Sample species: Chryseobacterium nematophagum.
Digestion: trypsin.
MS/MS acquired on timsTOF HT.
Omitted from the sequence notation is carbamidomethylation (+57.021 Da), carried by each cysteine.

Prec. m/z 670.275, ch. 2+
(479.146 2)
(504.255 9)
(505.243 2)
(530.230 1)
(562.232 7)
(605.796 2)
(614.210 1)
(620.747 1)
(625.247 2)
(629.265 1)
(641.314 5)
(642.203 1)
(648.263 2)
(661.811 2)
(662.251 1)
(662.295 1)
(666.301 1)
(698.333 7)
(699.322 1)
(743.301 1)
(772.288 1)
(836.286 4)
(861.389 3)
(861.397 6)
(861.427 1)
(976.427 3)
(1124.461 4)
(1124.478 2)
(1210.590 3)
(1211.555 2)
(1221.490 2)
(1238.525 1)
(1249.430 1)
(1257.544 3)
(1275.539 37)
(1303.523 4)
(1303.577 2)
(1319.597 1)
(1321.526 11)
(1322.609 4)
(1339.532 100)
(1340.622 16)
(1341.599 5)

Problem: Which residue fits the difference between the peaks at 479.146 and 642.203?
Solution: The difference is 163.057, which corresponds to tyrosine (Y), residue mass 163.063.

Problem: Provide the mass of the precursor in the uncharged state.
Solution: With 1.00728 as the proton mass, (m/z − 1.00728) × 2 = 1338.535 Da.

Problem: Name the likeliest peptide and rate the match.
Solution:
1. TDM[+15.9949]DYGHGGASGR [firm, 99%]

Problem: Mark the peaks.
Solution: parent (1339.532); y6 (504.255); y11++ (562.232); y8 (698.333); y9 (861.397); y7 (641.314); b7 (836.286); y10 (976.427); b4 (479.146); b5 (642.203); b7-CH4SO (772.288); y11-CH4SO++ (530.230); a5 (614.210)

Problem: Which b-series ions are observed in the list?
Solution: b4, b5 and b7.